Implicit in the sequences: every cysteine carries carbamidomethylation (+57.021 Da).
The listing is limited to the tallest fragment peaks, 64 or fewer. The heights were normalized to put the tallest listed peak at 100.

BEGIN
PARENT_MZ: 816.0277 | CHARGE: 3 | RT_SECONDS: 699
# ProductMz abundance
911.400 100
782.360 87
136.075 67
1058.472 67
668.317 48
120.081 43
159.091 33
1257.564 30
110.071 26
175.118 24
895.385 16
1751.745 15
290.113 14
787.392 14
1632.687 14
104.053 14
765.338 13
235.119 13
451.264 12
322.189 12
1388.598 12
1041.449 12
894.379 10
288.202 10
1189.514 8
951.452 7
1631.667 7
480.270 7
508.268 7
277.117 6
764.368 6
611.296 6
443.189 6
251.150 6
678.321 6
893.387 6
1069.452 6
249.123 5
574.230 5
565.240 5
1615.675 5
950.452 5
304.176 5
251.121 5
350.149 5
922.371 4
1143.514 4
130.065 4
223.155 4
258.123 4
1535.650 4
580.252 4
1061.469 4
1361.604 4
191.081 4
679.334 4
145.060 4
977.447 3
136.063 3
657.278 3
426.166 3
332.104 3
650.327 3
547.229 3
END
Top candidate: GSYWALHPSSGNMFENGCYLR - firm, 99%
Modified residues: only the fixed ones; Chemical formula: C108H152N30O32S2; Cleavages seen: 14 of 20; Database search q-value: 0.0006; Order not fixed by the main ion series: G1-S2, Y3-A5, P8-G11
Peak annotations:
| m/z | ion |
|---|---|
| 104.053 | imm. M |
| 110.071 | imm. H |
| 120.081 | imm. F |
| 136.075 | imm. Y |
| 145.060 | b2 |
| 159.091 | imm. W |
| 175.118 | y1 |
| 223.155 | internal LH-CO |
| 235.119 | internal HP |
| 249.123 | internal FE-CO |
| 251.150 | internal LH |
| 258.123 | internal WA |
| 277.117 | internal FE |
| 288.202 | y2 |
| 290.113 | b3-H2O |
| 322.189 | internal ALH |
| 350.149 | internal YW |
| 443.189 | internal PSSGN |
| 451.264 | y3 |
| 508.268 | internal WALH |
| 547.229 | b5-H2O |
| 565.240 | b5 |
| 574.230 | internal PSSGNM |
| 611.296 | y4 |
| 650.327 | a6 |
| 668.317 | y5 |
| 678.321 | b6 |
| 765.338 | y6-NH3 |
| 782.360 | y6 |
| 893.387 | y7-H2O |
| 894.379 | y7-NH3 |
| 911.400 | y7 |
| 1041.449 | y8-NH3 |
| 1058.472 | y8 |
| 1061.469 | y18-NH3++ |
| 1143.514 | b11 |
| 1189.514 | y9 |
| 1257.564 | b12 |
| 1388.598 | b13 |
| 1535.650 | b14 |
| 1631.667 | y14 |
| 1751.745 | y15-NH3 |

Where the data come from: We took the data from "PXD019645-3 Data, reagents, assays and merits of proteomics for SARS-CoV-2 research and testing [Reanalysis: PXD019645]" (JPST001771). Experimental condition: material: cells. The sample was digested using trypsin. MS used: Orbitrap Fusion Lumos.